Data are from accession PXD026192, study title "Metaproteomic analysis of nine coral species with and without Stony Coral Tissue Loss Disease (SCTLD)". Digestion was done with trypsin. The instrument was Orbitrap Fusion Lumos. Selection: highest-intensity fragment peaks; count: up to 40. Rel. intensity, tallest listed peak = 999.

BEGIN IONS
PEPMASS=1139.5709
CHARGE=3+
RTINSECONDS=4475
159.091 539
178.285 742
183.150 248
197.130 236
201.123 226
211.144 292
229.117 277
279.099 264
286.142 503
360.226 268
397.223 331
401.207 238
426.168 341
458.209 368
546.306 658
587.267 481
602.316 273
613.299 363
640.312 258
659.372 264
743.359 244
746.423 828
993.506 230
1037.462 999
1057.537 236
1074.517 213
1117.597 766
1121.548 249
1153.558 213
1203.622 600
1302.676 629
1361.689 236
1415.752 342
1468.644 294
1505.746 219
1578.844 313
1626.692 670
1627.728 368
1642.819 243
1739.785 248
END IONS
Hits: {"IKSFNVGPNPYTWFTM(ox)EALEETWRNLQK selected as M+1": "very low"}
Precursor neutral mass: 3415.691 Da (M+1 peak)
Peak annotations: 159.09 is immonium W, 602.32 is y9^2, 746.42 is b7, 1057.54 is y8-NH3, 1203.62 is y9, 1642.82 is y27-H2O^2